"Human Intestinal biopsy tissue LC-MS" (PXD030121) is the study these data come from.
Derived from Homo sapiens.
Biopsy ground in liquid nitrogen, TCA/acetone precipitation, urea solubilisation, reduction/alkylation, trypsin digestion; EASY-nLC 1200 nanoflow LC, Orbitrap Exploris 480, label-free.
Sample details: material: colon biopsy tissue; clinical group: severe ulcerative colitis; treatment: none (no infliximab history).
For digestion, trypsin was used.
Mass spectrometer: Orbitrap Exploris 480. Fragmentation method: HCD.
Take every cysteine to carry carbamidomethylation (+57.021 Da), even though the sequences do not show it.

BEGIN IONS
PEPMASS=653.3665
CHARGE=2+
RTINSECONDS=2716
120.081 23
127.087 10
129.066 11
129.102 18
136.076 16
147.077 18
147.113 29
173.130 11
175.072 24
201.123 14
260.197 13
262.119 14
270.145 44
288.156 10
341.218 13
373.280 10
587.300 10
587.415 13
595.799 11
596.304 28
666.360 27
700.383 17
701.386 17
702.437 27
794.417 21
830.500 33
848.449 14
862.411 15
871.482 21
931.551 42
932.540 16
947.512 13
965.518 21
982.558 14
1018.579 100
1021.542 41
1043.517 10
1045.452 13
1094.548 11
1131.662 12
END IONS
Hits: {"SSLSTQDTLLIK": "99%"}
Elemental formula: C56H100N14O21
Share of listed intensity explained: 51%
Backbone bonds with an ion: 9 of 11
Measured neutral mass: 1304.718 Da
Peak identities:
y1-H2O 129.102
a2 147.077
y1 147.113
int(SL-CO) 173.130
b2 175.072
int(SL) 201.123
y2 260.197
b3-H2O 270.145
b3 288.156
y3 373.280
y5 587.415
y6 702.437
y7 830.500
y8 931.551
y9 1018.579
y10 1131.662